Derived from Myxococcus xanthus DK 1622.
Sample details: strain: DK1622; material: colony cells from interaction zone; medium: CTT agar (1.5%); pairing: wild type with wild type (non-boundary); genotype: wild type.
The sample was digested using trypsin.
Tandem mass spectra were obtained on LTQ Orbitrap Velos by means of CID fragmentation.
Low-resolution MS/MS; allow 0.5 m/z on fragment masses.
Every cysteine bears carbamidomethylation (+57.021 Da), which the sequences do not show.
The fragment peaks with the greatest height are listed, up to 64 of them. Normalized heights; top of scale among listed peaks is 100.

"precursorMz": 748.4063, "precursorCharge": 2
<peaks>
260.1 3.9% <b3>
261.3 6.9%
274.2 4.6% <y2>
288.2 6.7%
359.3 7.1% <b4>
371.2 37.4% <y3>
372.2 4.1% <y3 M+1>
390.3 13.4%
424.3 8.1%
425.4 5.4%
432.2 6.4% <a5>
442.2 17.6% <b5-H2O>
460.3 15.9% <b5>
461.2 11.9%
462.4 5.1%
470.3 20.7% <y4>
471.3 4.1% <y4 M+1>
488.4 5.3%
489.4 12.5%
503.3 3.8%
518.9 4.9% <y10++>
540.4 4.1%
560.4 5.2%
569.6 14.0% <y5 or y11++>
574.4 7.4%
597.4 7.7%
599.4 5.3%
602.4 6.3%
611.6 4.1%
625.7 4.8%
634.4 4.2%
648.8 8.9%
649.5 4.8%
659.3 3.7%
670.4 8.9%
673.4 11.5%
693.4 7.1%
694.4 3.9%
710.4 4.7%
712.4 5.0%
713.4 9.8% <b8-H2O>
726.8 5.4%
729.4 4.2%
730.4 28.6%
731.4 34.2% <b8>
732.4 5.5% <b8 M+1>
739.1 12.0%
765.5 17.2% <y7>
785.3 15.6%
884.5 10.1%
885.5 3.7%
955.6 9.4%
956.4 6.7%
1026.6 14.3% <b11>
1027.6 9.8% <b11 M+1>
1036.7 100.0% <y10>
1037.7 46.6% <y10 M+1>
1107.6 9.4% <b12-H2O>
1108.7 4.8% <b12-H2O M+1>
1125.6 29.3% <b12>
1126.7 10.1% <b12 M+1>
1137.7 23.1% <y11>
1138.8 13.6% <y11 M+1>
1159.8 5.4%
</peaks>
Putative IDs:
1. GDSVTPSSPVVVPVR, 0.99
Chemical formula: C65H110N18O22
Monoisotopic mass: 1494.8042 Da
Error: -4.1 ppm
Matched intensity: 62%
Cleavages seen: 7 of 14
Protein match: FAD/NAD(P)-binding domain-containing protein (MXAN_0181, Q1DFV9)
Organism: Myxococcus xanthus
Precursor neutral mass: 1494.798 Da
Order taken from the database: G1-S3, P6-S8, P9-V11, V14-R15